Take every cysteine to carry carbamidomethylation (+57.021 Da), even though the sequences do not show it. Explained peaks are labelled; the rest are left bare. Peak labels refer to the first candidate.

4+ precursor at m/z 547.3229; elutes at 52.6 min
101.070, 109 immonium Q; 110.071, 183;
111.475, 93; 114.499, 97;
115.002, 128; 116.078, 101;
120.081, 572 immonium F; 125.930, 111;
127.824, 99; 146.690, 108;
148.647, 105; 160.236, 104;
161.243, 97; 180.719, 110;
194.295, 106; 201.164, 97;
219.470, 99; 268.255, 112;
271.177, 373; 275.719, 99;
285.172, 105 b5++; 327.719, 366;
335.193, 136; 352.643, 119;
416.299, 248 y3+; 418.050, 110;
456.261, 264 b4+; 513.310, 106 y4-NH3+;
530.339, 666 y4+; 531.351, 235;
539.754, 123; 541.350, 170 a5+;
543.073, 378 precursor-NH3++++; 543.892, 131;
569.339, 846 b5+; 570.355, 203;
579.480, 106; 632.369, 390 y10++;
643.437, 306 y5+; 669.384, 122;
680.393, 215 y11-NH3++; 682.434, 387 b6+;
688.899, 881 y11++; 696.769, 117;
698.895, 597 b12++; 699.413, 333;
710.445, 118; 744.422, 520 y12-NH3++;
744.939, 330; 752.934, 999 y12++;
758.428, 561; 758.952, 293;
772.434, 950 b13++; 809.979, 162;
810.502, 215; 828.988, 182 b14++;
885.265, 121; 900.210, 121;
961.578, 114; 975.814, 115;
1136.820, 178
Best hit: GLREILQITRESFLNLRK (99%)
Elemental formula: C97H168N30O27
Calculated mass: 2185.2695 Da
Intensity explained: 57%
Bond coverage: 9 of 17

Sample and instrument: This sample is of Homo sapiens origin. Digest: trypsin. Fragmentation technique: HCD.